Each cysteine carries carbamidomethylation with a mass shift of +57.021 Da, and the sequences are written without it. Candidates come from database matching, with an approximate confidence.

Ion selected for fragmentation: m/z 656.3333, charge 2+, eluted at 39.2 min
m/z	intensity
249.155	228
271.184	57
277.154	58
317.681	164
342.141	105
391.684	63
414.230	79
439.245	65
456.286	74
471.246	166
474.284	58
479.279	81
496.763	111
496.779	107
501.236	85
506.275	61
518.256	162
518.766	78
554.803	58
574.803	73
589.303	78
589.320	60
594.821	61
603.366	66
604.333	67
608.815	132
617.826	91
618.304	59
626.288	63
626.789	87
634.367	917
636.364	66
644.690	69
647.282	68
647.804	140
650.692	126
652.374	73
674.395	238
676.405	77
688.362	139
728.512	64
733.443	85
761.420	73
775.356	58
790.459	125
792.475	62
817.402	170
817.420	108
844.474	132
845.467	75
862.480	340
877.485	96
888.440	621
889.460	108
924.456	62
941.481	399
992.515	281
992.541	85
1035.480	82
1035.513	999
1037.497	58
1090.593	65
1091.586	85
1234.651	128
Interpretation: YIFAENANELK
Estimated confidence: confident
Next best: -
Formula: C60H90N14O19
Theoretical neutral mass: 1310.6507 Da
Mass error: +1.1 ppm
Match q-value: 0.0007
Protein match: VWFA domain-containing protein (NEF87_004999, A0ABY6HYV6)
Taxon: Candidatus Lokiarchaeum
Fragment ions:
249.155	228	unassigned
271.184	57	unassigned
277.154	58	b2
317.681	164	unassigned
342.141	105	unassigned
391.684	63	unassigned
414.230	79	unassigned
439.245	65	unassigned
456.286	74	unassigned
471.246	166	unassigned
474.284	58	unassigned
479.279	81	unassigned
496.763	111	unassigned
496.779	107	unassigned
501.236	85	unassigned
506.275	61	unassigned
518.256	162	y9++
518.766	78	unassigned
554.803	58	unassigned
574.803	73	y10++
589.303	78	unassigned
589.320	60	unassigned
594.821	61	unassigned
603.366	66	unassigned
604.333	67	unassigned
608.815	132	unassigned
617.826	91	unassigned
618.304	59	unassigned
626.288	63	unassigned
626.789	87	unassigned
634.367	917	unassigned
636.364	66	unassigned
644.690	69	unassigned
647.282	68	unassigned
647.804	140	unassigned
650.692	126	unassigned
652.374	73	unassigned
674.395	238	unassigned
676.405	77	unassigned
688.362	139	y6
728.512	64	unassigned
733.443	85	unassigned
761.420	73	unassigned
775.356	58	unassigned
790.459	125	unassigned
792.475	62	unassigned
817.402	170	y7
817.420	108	unassigned
844.474	132	unassigned
845.467	75	unassigned
862.480	340	unassigned
877.485	96	unassigned
888.440	621	y8
889.460	108	unassigned
924.456	62	unassigned
941.481	399	unassigned
992.515	281	unassigned
992.541	85	unassigned
1035.480	82	unassigned
1035.513	999	y9
1037.497	58	unassigned
1090.593	65	unassigned
1091.586	85	unassigned
1234.651	128	unassigned

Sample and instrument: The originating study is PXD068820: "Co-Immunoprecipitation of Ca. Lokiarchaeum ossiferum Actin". The sample material stems from Candidatus Lokiarchaeum ossiferum. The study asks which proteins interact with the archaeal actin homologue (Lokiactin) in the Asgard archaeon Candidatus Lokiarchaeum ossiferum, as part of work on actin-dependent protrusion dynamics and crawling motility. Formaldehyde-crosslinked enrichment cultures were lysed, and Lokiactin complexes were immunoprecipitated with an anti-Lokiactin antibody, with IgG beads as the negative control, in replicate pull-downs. Experimental condition: material: formaldehyde-crosslinked cell lysate; treatment: anti-Lokiactin antibody pull-down; extract: immunoprecipitation, on-bead digest. Peptides were generated by digestion with trypsin. Note that the instrument was timsTOF HT.